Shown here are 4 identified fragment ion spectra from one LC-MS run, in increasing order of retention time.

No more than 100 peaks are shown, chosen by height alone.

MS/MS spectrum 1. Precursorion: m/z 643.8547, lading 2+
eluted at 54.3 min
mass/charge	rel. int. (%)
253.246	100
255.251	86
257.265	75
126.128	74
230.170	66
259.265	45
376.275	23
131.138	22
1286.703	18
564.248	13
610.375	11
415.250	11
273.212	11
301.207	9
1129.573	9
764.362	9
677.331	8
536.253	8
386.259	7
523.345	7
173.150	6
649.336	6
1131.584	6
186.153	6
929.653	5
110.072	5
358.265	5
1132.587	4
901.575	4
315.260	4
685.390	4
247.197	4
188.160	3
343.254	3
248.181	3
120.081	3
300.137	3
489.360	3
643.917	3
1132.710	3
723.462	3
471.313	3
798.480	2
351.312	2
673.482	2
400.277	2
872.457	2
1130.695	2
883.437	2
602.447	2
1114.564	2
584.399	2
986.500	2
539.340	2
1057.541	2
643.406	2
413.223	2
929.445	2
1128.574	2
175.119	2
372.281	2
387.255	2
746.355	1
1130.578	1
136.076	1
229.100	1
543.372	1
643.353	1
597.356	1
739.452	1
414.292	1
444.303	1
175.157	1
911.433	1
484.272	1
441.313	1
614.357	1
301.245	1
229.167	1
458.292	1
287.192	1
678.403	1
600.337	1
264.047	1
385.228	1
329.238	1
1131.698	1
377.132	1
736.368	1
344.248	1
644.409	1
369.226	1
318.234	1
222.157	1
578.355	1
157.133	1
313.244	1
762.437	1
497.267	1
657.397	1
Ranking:
* [+229.1629]-ANC[+45.9877]ISFK[+229.1629] (confidence 0.90)
Peaks accounted for:
ion	m/z
y1	376.275
y2	523.345
y3	610.375
y4	723.462
y5	872.457
y6	986.500
b1	301.207
b2	415.250
b3	564.248
b4	677.331
b5	764.362
b6	911.433
y1-H2O	358.265
b5-H2O	746.355
a1	273.212
a2	387.255
a3	536.253
a4	649.336
a5	736.368
a6	883.437
parent	1286.703
imm F	120.081
intact tag	230.170
tag reporter	126.128
tag reporter	131.138

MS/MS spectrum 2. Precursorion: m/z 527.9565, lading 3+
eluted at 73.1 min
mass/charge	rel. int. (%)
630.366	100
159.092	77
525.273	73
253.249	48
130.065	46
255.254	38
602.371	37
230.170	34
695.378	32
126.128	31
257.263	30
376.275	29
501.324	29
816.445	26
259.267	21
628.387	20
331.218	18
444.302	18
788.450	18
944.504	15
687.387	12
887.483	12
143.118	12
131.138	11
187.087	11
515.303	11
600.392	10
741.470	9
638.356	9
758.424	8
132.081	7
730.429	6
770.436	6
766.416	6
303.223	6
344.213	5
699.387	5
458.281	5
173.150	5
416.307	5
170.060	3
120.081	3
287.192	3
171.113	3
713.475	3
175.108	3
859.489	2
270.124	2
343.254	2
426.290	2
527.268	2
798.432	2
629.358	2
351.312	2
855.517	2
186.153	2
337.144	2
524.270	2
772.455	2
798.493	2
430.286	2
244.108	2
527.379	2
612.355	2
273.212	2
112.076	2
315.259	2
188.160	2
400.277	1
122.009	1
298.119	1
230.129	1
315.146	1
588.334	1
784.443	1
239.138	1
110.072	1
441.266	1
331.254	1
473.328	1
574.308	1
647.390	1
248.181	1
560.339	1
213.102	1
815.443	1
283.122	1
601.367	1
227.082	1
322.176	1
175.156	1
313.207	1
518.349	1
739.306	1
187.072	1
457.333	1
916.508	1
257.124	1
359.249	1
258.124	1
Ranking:
* [+229.1629]-TLGEWAGLC[+45.9877]K[+229.1629] (confidence 0.90)
Peaks accounted for:
ion	m/z
y1	376.275
y2	525.273
y3	638.356
y4	695.378
y5	766.416
b1	331.218
b2	444.302
b3	501.324
b4	630.366
b5	816.445
b6	887.483
b7	944.504
y1-NH3	359.249
b2-H2O	426.290
b4-H2O	612.355
b5-H2O	798.432
a1	303.223
a2	416.307
a3	473.328
a4	602.371
a5	788.450
a6	859.489
a7	916.508
internal LG-CO	143.118
internal LG	171.113
internal GE	187.072
internal WA-CO	230.129
internal WA	258.124
internal WAG	315.146
imm W	159.092
intact tag	230.170
tag reporter	126.128
tag reporter	131.138

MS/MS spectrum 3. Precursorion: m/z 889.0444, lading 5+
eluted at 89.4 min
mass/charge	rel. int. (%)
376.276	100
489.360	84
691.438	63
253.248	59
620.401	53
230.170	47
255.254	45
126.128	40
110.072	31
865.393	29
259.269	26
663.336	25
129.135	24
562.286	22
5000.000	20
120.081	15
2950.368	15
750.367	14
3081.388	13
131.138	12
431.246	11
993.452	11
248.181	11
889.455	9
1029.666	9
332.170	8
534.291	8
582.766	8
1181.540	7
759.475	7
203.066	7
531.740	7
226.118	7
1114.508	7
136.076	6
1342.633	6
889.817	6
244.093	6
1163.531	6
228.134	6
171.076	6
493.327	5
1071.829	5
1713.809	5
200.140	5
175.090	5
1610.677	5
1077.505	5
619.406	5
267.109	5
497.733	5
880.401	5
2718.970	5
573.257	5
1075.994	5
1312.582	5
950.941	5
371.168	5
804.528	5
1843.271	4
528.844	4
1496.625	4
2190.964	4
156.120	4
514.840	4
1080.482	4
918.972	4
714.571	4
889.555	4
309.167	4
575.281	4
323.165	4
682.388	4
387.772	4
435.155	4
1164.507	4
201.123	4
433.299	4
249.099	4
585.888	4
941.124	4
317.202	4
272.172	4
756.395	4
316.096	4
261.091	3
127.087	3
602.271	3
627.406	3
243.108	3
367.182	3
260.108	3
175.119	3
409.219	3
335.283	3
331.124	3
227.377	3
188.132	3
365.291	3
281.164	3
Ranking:
* [TMT6plex]-SNMTSDQSTMDSIVSAQHGLYTVHEMMQIANIAMLK[TMT6plex] (confidence 0.90)
Peaks accounted for:
ion	m/z
y1	376.276
y2	489.360
y3	620.401
y4	691.438
y5	804.528
b1	317.202
b2	431.246
b3	562.286
b4	663.336
b5	750.367
b6	865.393
b7	993.452
b8	1080.482
b9	1181.540
b10	1312.582
b9-H2O	1163.531
b9-NH3	1164.507
b12-H2O	1496.625
b13-NH3	1610.677
a3	534.291
internal NI-CO	200.140
internal SI	201.123
internal SD	203.066
internal NI	228.134
internal DQ	244.093
internal HE-H2O	249.099
internal MQ	260.108
internal EM	261.091
internal HE	267.109
internal SDQ	331.124
internal MTSD	435.155
imm H	110.072
imm Y	136.076
intact tag	230.170
tag reporter	126.128
tag reporter	129.135
tag reporter	131.138

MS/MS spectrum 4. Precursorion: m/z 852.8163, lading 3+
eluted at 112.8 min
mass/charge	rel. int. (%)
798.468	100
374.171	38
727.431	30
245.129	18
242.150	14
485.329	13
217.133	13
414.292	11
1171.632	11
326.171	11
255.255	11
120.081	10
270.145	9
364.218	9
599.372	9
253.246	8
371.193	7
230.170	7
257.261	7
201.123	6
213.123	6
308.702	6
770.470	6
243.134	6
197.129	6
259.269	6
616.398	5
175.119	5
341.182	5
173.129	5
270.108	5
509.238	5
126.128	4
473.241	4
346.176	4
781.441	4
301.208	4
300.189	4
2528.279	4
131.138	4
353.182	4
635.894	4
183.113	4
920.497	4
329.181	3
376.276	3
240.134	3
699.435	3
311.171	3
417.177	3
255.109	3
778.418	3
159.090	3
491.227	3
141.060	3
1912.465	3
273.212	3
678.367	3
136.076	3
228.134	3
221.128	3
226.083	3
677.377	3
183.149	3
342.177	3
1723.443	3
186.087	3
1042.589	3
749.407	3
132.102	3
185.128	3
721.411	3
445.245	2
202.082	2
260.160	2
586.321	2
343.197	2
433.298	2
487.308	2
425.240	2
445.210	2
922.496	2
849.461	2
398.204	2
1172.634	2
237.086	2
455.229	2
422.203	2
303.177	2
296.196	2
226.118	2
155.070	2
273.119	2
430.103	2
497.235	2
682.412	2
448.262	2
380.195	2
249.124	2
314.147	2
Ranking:
* [TMT6plex]-ALANQAPFEVLSLAGSIANSLQI (confidence 0.90)
Peaks accounted for:
ion	m/z
y1	132.102
y2	260.160
b1	301.208
b2	414.292
b3	485.329
b4	599.372
b5	727.431
b6	798.468
b8	1042.589
b9	1171.632
y2-H2O	242.150
y2-NH3	243.134
b6-NH3	781.441
a1	273.212
a5	699.435
a6	770.470
internal ANS-H2O	255.109
internal ANS	273.119
internal VLS	300.189
internal SLQ-H2O	311.171
internal ANQ	314.147
internal SLQ	329.181
internal PFE	374.171
internal APFE	445.210
internal PFEV	473.241
internal PFEVL	586.321
imm F	120.081
intact tag	230.170
tag reporter	126.128
tag reporter	131.138
b9 13C	1172.634

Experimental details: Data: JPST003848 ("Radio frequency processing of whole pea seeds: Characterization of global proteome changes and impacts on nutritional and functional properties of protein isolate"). In terms of species, the sample is from Lathyrus oleraceus subsp. oleraceus. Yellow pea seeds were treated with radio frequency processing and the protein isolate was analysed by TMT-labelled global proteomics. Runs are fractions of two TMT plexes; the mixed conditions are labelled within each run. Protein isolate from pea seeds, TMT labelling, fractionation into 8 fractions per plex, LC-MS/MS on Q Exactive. Experimental condition: material: seed protein isolate. Proteolytic enzyme: trypsin. MS used: Q Exactive.